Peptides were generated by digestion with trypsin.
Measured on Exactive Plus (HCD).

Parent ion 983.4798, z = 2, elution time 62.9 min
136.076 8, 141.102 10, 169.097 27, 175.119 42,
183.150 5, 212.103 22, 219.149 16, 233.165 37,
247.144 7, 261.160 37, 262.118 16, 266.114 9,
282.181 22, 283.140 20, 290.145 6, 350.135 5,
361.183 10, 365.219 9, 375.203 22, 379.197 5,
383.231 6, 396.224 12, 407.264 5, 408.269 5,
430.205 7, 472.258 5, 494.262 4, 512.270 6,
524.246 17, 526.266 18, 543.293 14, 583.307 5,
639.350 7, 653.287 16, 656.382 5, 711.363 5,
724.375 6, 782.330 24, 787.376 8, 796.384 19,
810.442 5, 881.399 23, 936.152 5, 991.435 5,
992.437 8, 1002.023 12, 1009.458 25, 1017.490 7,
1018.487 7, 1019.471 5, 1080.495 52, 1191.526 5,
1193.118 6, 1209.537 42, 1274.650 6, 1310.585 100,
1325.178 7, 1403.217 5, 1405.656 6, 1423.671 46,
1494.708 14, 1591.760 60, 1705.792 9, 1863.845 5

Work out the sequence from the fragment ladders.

The precursor is at m/z 983.4798, its charge is 2+, and its neutral mass is 1964.945 Da.

The y series goes from the C-terminus, and its starting value is water plus a proton (19.018):
y1 175.119: +156.101 = R
y2 290.145: +115.026 = D
y3 361.183: +71.038 = A
y4 524.246: +163.063 = Y
y5 653.287: +129.041 = E
y6 782.330: +129.043 = E
y7 881.399: +99.069 = V
y8 1009.458: +128.059 = Q
y9 1080.495: +71.037 = A
y10 1209.537: +129.042 = E
y11 1310.585: +101.048 = T
y12 1423.671: +113.086 = L/I
y13 1494.708: +71.037 = A
y14 1591.760: +97.052 = P
y15 1705.792: +114.032 = N
MH+ - last y ion: 260.16 = possibly F + L/I

Here is the b series, read from the N-terminus and starting from a proton (1.007):
b2 261.160: +260.153 = possibly F + L/I
b3 375.203: +114.043 = N
b4 472.258: +97.055 = P
b5 543.293: +71.035 = A
b6 656.382: +113.089 = L/I

Putting the steps together: [260.153]NPALTEAQVEEYADR. This is not a full sequence. Read L as L or I.

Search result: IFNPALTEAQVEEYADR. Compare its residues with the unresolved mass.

IF accounts for the 260.153 gap (calc. 260.152).
Peptide mass: 1964.948 Da (calculated).

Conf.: 99%
Ions assigned: 136.076 (Y immonium), 141.102 (PA-CO internal), 169.097 (PA internal), 175.119 (y1), 212.103 (NP internal), 233.165 (a2), 261.160 (b2), 262.118 (FN internal), 282.181 (PAL internal), 283.140 (NPA internal), 290.145 (y2), 350.135 (YAD internal), 361.183 (y3), 375.203 (b3), 383.231 (PALT internal), 396.224 (NPAL internal), 472.258 (b4), 512.270 (PALTE internal), 524.246 (y4), 526.266 (b5-NH3), 543.293 (b5), 583.307 (PALTEA internal), 639.350 (b6-NH3), 653.287 (y5), 656.382 (b6), 782.330 (y6), 787.376 (y14-H2O^2), 796.384 (y14^2), 881.399 (y7), 992.437 (y8-NH3), 1009.458 (y8), 1080.495 (y9), 1191.526 (y10-H2O), 1209.537 (y10), 1310.585 (y11), 1405.656 (y12-H2O), 1423.671 (y12), 1494.708 (y13), 1591.760 (y14), 1705.792 (y15)